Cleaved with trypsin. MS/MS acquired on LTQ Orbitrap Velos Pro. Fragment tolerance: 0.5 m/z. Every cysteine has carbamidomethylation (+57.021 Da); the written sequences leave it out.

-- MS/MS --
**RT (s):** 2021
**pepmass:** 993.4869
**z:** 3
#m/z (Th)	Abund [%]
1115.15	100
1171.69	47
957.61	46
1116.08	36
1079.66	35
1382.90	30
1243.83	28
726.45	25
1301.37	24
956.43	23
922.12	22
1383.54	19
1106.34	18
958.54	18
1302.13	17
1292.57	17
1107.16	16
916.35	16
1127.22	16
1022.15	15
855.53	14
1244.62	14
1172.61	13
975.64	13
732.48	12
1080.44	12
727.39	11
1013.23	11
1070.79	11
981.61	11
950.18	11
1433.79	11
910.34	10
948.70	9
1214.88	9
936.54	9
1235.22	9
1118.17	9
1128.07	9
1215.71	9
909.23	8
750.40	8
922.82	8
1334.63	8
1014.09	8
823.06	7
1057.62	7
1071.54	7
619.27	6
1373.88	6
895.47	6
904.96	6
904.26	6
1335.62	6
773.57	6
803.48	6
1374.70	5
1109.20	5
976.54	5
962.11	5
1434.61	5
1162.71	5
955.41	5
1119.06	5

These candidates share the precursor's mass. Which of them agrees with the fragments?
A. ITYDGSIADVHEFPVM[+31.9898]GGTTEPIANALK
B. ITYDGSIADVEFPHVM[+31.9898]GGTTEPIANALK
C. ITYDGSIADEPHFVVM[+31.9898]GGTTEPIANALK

Best fit: C
Tally of matched b and y ions: 21 for A, 20 for B and 23 for C.

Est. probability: 90%
Assignments: 619.27 b6-H2O | 726.45 y7 | 727.39 y7 isotope | 750.40 b7 | 773.57 b14^2+ | 803.48 b8-H2O | 823.06 b15^2+ | 855.53 y8 | 895.47 b16-H2O^2+ | 909.23 y17^2+ | 936.54 b9 | 948.70 y18-H2O^2+ | 956.43 y9 | 957.61 y18^2+ | 1022.15 y19^2+ | 1057.62 y10 | 1079.66 y20^2+ | 1115.15 y21^2+ | 1118.17 b21-H2O^2+ | 1127.22 b21^2+ | 1171.69 y12 | 1172.61 y12 isotope | 1243.83 y24^2+ | 1301.37 y25^2+ | 1334.63 y13 | 1335.62 y13 isotope | 1382.90 y26^2+ | 1433.79 y14 | 1434.61 y14 isotope